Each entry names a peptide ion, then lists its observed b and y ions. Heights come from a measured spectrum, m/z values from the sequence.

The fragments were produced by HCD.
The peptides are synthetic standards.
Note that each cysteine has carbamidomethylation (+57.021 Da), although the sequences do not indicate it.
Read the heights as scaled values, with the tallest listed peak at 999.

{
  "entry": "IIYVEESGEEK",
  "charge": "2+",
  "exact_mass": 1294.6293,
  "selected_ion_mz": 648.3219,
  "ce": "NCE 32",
  "mz": [1182.552,1069.468,906.405,807.337,678.294,549.251,535.238,489.307,462.219,453.706,405.198,390.239,276.155,227.175,147.113],
  "int": [71,999,373,499,171,192,24,13,95,8,21,152,60,533,22],
  "assignment": ["y10","y9","y8","y7","y6","y5","y9++","b4","y4","y8++","y3","b3","y2","b2","y1"]
}

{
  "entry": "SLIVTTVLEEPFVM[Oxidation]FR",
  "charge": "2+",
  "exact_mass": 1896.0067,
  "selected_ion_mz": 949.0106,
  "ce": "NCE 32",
  "mz": [1583.814,1484.745,1383.698,1282.650,1183.582,1070.498,941.455,827.524,812.412,715.360,714.440,615.371,568.291,514.324,469.223,413.276,322.187,314.207,201.123,175.119],
  "int": [74,345,264,284,999,682,474,15,811,33,59,69,20,124,113,296,70,816,514,67],
  "assignment": ["y13","y12","y11","y10","y9","y8","y7","b8","y6","y5","b7","b6","y4","b5","y3","b4","y2","b3","b2","y1"]
}

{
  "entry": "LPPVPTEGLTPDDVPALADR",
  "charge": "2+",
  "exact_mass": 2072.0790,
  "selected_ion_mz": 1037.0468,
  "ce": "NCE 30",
  "mz": [1666.828,1468.728,1339.685,1282.664,1169.580,1068.532,971.479,931.978,883.452,856.452,833.918,741.425,734.408,642.357,474.267,407.265,361.183,290.146,211.144,175.119],
  "int": [143,34,141,42,128,315,14,999,340,97,102,263,19,153,13,25,25,16,25,144],
  "assignment": ["y16","y14","y13","y12","y11","y10","y9","y18++","y17++","y8","y16++","y7","b7","y6","y4","b4","y3","y2","b2","y1"]
}

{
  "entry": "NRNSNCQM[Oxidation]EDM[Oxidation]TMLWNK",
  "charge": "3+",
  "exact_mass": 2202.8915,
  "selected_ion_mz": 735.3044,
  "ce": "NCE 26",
  "mz": [1330.548,1183.512,1054.470,879.339,874.358,746.300,633.235,586.269,560.319,447.235,437.683,373.654,261.156,147.113],
  "int": [161,210,209,263,493,212,143,187,287,999,160,188,925,134],
  "assignment": ["y10","y9","y8","b14++","b7","b6","b10++","b5","y4","y3","b7++","b6++","y2","y1"]
}

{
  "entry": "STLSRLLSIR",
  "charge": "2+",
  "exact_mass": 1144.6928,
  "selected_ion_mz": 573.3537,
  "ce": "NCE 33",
  "mz": [971.588,858.504,771.472,658.388,601.403,545.304,488.319,375.235,288.203,189.087,175.119],
  "int": [309,273,143,68,154,486,145,155,111,237,999],
  "assignment": ["b9","b8","b7","b6","y5","b5","y4","y3","y2","b2","y1"]
}

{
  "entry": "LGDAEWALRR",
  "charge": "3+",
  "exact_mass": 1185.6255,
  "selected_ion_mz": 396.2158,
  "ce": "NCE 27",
  "mz": [830.463,743.336,701.421,537.278,515.341,508.767,506.764,451.254,444.304,415.735,357.177,351.214,331.220,286.140,258.174,222.656,175.119,171.113],
  "int": [2,1,6,999,8,218,1,279,4,19,1,55,3,8,3,1,41,28],
  "assignment": ["y6","b7","y5","y9++","y4","y8++","b9++","y7++","y3","y6++","b4","y5++","y2","b3","y4++","y3++","y1","b2"]
}

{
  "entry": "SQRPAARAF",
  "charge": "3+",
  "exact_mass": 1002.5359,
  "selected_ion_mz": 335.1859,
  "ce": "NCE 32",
  "mz": [632.352,535.299,464.262,458.759,394.730,393.224,372.199,316.679,237.123,216.098,186.603,166.086],
  "int": [999,567,370,381,416,109,123,190,69,54,42,221],
  "assignment": ["y6","y5","y4","y8++","y7++","y3","b3","y6++","y2","b2","b3++","y1"]
}

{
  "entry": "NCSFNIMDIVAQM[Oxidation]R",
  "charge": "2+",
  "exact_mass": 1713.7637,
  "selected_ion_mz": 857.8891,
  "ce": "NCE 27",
  "mz": [1440.697,1353.665,1206.597,1194.528,1092.554,979.470,848.429,736.308,733.403,623.224,620.318,521.250,509.181,450.213,362.113,322.154,275.081,175.119],
  "int": [327,233,343,45,260,999,392,283,162,107,293,479,36,145,113,120,470,76],
  "assignment": ["y12","y11","y10","b10","y9","y8","y7","b6","y6","b5","y5","y4","b4","y3","b3","y2","b2","y1"]
}

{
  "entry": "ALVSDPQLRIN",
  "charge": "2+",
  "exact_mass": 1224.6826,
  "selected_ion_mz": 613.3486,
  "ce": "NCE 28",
  "mz": [1093.636,1041.569,980.552,942.500,855.468,824.451,740.441,711.367,643.389,583.309,577.830,547.322,521.288,515.330,490.780,486.256,471.754,428.238,402.246,371.229,370.724,322.198,284.197,246.145,185.128,133.061],
  "int": [20,233,40,634,192,25,999,17,33,5,24,18,211,64,48,136,32,82,155,164,299,3,398,56,993,77],
  "assignment": ["b10","y9","b9","y8","y7","b8","y6","b7","y5","b6","y10++","b10++","y9++","y4","b9++","b5","y8++","y7++","y3","b4","y6++","y5++","b3","y2","b2","y1"]
}

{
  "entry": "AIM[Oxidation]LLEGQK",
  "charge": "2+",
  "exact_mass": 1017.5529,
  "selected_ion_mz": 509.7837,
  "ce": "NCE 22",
  "mz": [947.523,872.455,834.439,744.396,687.404,574.320,558.332,474.265,461.235,445.248,417.723,332.193,332.164,275.171,185.128,147.113],
  "int": [7,37,999,13,538,278,98,178,229,162,716,69,351,15,463,82],
  "assignment": ["y8","b8","y7","b7","y6","y5","b5","y8++","y4","b4","y7++","y3","b3","y2","b2","y1"]
}